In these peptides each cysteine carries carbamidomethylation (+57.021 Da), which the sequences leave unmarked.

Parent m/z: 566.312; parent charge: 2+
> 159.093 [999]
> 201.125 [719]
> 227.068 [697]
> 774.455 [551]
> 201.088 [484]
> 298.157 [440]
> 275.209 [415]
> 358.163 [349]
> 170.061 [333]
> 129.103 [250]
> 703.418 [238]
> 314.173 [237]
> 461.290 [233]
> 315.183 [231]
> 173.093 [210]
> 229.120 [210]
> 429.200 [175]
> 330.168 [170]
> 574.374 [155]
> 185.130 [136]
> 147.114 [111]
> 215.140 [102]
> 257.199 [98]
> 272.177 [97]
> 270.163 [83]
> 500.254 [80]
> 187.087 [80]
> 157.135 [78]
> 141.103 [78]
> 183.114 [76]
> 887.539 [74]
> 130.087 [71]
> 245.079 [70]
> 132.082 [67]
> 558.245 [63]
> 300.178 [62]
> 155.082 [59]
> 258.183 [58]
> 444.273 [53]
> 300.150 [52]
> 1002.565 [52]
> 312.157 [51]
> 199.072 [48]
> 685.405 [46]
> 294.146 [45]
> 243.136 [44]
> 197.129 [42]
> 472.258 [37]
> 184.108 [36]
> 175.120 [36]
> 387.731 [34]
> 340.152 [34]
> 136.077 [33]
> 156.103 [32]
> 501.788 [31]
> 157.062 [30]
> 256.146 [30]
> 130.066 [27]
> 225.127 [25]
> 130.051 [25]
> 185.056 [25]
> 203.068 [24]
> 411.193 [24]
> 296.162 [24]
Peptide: (+42.01)-SDLAELWKK
Posterior probability: 0.99
Modified residues: acetylation on the N-terminus
Monoisotopic mass: 1130.5972 Da
Matched intensity: 80%
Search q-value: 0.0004
Observed mass: 1130.609 Da
Order not shown by the fragments: none
Peak annotations: 147.114 = y_1 +K | 275.209 = y_2 +K | 461.290 = y_3 +W | 574.374 = y_4 +L | 703.418 = y_5 +E | 774.455 = y_6 +A | 387.731 = y_6^2+ | 887.539 = y_7 +L | 444.273 = y_7^2+ | 1002.565 = y_8 +D | 501.788 = y_8^2+ | 130.051 = b_1 +(+42.01)-S | 245.079 = b_2 +D | 358.163 = b_3 +L | 429.200 = b_4 +A | 558.245 = b_5 +E | 129.103 = y_1-H2O | 130.087 = y_1-NH3 | 257.199 = y_2-H2O | 258.183 = y_2-NH3 | 685.405 = y_5-H2O | 227.068 = b_2-H2O | 340.152 = b_3-H2O | 411.193 = b_4-H2O | 330.168 = a_3 | 157.135 = LA-CO internal | 173.093 = AE-CO internal | 185.130 = LA internal | 201.088 = AE internal | 201.125 = DL-CO internal | 215.140 = EL-CO internal | 229.120 = DL internal | 243.136 = EL internal | 296.162 = LAE-H2O internal | 314.173 = LAE internal | 315.183 = WK internal | 500.254 = AELW internal | 159.093 = Imm-W

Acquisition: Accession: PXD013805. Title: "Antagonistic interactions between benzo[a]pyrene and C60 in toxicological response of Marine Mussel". Biological source: Mytilus galloprovincialis. Conditions of this sample: material: digestive gland. Digestion enzyme: trypsin. Acquisition instrument: LTQ Orbitrap Velos.